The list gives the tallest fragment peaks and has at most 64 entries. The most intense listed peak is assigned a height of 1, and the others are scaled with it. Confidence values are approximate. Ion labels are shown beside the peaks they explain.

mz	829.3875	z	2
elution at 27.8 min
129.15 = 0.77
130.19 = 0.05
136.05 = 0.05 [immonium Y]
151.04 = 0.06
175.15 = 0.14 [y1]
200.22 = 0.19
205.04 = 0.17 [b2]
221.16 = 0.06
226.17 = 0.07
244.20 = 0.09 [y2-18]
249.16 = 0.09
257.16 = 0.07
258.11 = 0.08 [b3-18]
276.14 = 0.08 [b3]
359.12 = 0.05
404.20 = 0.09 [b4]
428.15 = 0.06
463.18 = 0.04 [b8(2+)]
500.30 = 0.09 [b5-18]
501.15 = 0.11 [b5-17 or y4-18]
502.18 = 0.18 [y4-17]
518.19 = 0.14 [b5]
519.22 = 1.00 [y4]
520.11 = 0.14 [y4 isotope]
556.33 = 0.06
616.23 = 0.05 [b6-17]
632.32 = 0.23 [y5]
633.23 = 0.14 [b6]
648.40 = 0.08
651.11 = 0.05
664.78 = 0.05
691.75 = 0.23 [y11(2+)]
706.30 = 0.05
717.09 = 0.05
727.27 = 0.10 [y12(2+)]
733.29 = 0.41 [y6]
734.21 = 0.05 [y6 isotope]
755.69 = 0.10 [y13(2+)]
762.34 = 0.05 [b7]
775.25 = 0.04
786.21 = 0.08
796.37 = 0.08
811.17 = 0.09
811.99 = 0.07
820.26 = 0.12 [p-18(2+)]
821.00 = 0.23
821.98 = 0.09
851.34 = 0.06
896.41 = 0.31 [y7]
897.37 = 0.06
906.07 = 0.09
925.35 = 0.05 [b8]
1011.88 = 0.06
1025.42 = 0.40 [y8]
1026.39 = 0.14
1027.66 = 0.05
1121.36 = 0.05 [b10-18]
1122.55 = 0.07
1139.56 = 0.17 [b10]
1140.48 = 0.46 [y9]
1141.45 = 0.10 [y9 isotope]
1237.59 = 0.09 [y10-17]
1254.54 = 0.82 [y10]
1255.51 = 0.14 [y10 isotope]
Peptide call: FGAKNDEYTLPC(cam)SR (0.99)
Mods: carbamidomethylation on C12; Chemical formula: C71H108N20O24S; Theoretical neutral mass: 1656.7566 Da; Matched intensity: 68%; Backbone bonds with an ion: 11 of 13; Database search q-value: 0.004; Order not shown by the fragments: P11-S13

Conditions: The specimen is from Sus scrofa domesticus. Extracellular vesicles isolated by differential ultracentrifugation and 0.22 µm filtration; lysed in 8 M urea, trypsin digested; nano-LC C18 75 min gradient on UltiMate 3000 coupled to Orbitrap Fusion Lumos, positive mode, data-dependent acquisition. The sample: strain: Duroc; material: seminal plasma extracellular vesicles; method: nano-LC C18, Orbitrap Fusion Lumos, positive mode, data-dependent acquisition. The proteins were cleaved with trypsin. Note that fragmentation was by HCD. Fragment tolerance: 0.5 m/z.